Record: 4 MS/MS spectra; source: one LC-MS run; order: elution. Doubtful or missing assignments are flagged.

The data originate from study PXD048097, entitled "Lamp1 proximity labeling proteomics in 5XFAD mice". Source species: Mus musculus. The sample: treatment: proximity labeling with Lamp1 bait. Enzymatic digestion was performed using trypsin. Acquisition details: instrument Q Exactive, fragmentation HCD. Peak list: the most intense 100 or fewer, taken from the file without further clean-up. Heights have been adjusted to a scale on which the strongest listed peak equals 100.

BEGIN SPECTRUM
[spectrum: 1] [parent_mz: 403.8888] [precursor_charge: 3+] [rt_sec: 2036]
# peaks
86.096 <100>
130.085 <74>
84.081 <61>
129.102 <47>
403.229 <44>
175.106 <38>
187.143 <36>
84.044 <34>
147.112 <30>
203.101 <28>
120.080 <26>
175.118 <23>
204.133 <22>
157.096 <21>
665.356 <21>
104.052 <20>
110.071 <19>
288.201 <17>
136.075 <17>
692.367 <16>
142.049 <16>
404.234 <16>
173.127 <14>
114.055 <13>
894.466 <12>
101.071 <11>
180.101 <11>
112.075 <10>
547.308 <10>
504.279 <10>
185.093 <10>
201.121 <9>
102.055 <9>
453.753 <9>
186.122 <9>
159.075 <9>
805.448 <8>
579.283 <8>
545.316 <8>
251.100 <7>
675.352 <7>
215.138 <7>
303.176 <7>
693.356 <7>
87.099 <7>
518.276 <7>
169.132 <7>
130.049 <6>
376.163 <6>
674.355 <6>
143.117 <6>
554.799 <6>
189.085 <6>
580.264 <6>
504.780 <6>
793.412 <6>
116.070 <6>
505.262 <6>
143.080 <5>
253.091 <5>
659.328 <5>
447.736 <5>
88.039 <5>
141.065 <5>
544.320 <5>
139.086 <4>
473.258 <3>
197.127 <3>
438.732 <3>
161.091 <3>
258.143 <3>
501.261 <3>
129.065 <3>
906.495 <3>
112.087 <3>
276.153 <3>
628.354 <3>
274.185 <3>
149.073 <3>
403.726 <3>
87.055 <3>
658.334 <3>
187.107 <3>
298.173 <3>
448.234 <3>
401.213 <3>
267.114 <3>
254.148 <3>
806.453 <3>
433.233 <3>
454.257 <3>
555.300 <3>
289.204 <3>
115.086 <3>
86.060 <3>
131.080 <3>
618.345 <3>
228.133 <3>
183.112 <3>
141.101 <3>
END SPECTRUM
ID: TTLIVKDC[Trioxidation]IR (0.45); or TLYNSIKNEK (0.10)
Another sequence also explains some of the peaks.
Fragment annotation (top candidate):
84.081 imm K-NH3
86.096 imm L/I
87.099 imm L/I isotope
88.039 imm D
112.087 imm R-NH3
175.106 a2
175.118 y1
185.093 b2-H2O
203.101 b2
288.201 y2
289.204 y2 isotope
298.173 b3-H2O
438.732 y7-H2O++
447.736 y7++
448.234 y7++ isotope
504.279 y8++
504.780 y8++ isotope
554.799 y9++
555.300 y9++ isotope
894.466 y7

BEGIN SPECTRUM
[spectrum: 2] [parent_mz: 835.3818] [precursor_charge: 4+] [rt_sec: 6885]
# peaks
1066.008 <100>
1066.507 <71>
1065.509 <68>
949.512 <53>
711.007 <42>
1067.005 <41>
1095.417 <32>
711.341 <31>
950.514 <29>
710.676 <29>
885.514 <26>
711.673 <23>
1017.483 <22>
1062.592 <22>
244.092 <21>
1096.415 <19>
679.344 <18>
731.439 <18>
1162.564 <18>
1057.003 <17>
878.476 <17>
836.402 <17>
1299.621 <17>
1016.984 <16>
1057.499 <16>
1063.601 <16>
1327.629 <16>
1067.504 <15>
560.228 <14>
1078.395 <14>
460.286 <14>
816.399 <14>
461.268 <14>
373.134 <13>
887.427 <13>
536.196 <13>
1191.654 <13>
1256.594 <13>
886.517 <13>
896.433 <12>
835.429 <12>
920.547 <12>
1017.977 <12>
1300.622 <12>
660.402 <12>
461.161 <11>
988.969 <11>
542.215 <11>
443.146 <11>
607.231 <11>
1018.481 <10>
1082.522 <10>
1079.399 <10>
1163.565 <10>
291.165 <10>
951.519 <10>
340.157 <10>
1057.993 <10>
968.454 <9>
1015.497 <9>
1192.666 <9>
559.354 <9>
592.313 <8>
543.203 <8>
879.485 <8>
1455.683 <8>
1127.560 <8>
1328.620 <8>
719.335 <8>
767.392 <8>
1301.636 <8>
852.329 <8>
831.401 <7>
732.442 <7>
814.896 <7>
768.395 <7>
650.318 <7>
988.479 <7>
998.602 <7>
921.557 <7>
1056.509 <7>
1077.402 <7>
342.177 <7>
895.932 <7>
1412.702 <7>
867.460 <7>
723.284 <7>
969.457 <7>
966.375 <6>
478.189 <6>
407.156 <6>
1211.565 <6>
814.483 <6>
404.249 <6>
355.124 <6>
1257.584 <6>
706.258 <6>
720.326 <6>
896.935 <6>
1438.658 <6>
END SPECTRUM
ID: SGNSDVYENEIPGGQYTN[Deamidated]LHFQAHSMGLGSK (0.85); or SGNSDVYENEIPGGQ[Deamidated]YTNLHFQAHSMGLGSK (0.05)
Positional isomers that this scan does not fully resolve.
Fragment annotation (top candidate):
244.092 int. EN
291.165 y3
355.124 int. ENE-H2O
373.134 int. ENE
404.249 y4
407.156 int. YEN
443.146 b5-H2O
461.161 b5
461.268 y5
536.196 int. YENE
542.215 b6-H2O
543.203 b6-NH3
560.228 b6
592.313 y6
650.318 y12++
679.344 y7
706.258 b7-NH3
711.007 y20+++
711.341 y20+++ isotope
711.673 y20+++ 2nd isotope
723.284 b7
814.896 y15++
816.399 y8
852.329 b8
887.427 y9
896.433 y16++
896.935 y16++ isotope
966.375 b9
988.969 y18++
1015.497 y10
1017.483 y19++
1017.977 y19++ isotope
1018.481 y19++ 2nd isotope
1057.003 y20-H2O++
1057.499 y20-H2O++ isotope
1057.993 y20-H2O++ 2nd isotope
1066.008 y20++
1066.507 y20++ isotope
1067.005 y20++ 2nd isotope
1067.504 y20++ 3rd isotope
1077.402 b10-H2O
1078.395 b10-NH3
1079.399 b10-NH3 isotope
1095.417 b10
1096.415 b10 isotope
1162.564 y11
1163.565 y11 isotope
1299.621 y12
1300.622 y12 isotope
1301.636 y12 2nd isotope
1412.702 y13

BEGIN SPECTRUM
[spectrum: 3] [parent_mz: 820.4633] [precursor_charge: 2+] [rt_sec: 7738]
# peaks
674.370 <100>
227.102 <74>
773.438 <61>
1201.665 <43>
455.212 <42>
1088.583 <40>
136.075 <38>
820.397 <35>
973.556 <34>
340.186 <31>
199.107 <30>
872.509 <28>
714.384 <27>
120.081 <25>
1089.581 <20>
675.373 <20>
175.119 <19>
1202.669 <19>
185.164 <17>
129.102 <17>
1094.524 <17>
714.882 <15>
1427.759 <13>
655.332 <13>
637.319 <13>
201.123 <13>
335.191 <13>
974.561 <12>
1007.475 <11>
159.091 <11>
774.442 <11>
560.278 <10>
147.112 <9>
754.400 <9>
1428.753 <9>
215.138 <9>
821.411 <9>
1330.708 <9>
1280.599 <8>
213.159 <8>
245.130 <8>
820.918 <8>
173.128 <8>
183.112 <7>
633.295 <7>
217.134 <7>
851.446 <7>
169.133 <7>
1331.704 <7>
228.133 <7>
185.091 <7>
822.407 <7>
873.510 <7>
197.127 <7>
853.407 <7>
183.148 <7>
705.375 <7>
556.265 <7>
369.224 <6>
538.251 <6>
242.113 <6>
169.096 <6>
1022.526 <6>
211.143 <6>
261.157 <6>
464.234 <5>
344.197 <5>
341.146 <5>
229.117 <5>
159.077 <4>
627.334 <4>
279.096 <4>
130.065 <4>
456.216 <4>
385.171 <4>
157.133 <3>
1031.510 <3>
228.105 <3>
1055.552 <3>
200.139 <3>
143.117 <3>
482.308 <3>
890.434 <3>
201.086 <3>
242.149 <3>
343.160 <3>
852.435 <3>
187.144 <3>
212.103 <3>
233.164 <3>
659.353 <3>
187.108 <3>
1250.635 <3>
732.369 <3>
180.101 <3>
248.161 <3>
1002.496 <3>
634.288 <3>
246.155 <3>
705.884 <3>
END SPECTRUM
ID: not identified

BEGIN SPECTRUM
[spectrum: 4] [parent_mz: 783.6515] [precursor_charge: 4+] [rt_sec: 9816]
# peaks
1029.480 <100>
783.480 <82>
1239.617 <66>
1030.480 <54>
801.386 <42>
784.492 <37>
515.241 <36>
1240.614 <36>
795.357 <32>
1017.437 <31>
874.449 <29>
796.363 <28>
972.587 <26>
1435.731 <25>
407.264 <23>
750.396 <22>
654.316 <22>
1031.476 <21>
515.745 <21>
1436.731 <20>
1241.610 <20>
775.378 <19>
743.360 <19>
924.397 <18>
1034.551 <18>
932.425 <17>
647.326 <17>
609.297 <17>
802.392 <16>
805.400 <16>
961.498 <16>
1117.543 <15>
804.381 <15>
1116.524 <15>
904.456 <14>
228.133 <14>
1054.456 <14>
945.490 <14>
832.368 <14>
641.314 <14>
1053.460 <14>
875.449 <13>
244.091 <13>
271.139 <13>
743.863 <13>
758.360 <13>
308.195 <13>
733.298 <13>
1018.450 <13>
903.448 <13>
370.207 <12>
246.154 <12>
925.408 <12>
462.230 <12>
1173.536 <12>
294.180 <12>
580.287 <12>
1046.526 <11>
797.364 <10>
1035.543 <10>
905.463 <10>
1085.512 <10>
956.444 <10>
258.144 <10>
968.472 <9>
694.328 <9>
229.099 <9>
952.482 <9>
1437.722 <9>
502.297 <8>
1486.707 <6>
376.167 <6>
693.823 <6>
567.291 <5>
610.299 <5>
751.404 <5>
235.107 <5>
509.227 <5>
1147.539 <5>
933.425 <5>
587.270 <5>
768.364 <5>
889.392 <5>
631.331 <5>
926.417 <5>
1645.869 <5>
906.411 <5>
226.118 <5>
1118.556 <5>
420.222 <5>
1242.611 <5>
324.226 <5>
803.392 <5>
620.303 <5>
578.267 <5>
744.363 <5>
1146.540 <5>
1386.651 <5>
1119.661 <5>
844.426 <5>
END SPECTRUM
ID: YAHM[Oxidation]VDVGQVGVNVPIPVPLPMFSFTGSR as its M+1 isotope (0.95)
Fragment annotation:
228.133 int. QV
229.099 int. PM
235.107 b2
271.139 int. GVN
294.180 int. PVP
308.195 int. PIP
370.207 int. VGVN
376.167 int. PMF
407.264 int. VPIP
420.222 y4
509.227 b9++
515.241 y9++
515.745 y9++ isotope
567.291 y5
578.267 b11-H2O++
587.270 b11++
620.303 y11++
654.316 y6
693.823 b13++
694.328 b13++ isotope
733.298 b6
743.360 b14++
743.863 b14++ isotope
744.363 b14++ 2nd isotope
768.364 b7-CH4SO
801.386 y7
802.392 y7 isotope
803.392 y7 2nd isotope
832.368 b7
889.392 b8
932.425 y8
933.425 y8 isotope
1017.437 b9
1029.480 y9
1030.480 y9 isotope
1031.476 y9 2nd isotope
1116.524 b10
1173.536 b11
1239.617 y11
1240.614 y11 isotope
1241.610 y11 2nd isotope
1242.611 y11 3rd isotope
1386.651 b13
1435.731 y13
1436.731 y13 isotope
1437.722 y13 2nd isotope
1645.869 y15